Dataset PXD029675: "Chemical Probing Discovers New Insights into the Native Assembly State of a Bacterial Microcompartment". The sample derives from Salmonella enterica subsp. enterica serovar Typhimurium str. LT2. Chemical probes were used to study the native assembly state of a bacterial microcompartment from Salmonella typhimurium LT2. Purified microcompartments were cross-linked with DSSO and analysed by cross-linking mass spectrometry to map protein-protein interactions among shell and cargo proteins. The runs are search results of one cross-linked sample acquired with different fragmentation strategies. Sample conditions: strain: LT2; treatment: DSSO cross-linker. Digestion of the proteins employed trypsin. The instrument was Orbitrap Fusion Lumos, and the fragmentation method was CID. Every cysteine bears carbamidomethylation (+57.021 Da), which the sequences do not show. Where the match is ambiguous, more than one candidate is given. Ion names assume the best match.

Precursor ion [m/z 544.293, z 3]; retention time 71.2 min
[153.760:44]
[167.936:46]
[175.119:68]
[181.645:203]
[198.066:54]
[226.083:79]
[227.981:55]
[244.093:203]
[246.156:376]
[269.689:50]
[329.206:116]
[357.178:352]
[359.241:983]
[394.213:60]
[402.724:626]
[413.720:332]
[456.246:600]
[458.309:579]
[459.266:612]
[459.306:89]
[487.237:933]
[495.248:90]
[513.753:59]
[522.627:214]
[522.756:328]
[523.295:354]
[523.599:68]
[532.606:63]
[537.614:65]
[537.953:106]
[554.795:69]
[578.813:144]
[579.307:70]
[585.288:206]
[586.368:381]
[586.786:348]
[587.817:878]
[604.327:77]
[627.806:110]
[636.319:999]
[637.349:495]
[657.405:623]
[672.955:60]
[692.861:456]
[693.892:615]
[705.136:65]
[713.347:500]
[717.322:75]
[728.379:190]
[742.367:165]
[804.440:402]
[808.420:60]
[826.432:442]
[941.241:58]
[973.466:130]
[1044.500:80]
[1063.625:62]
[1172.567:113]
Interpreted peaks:
m/z 175.119: y1+ +R
m/z 246.156: y2+ +A
m/z 359.241: y3+ +L
m/z 804.440: y8+
m/z 402.724: y8++
m/z 826.432: b9+
m/z 394.213: y8-NH3++
m/z 808.420: b9-H2O+
m/z 522.627: p-CH4SO+++
m/z 537.953: p-H2O+++
Best match: DVPLVTGGSGLAM[Oxidation]GLAR as its M+1 isotope
How sure: 55%
Could also be: something unlisted, 45%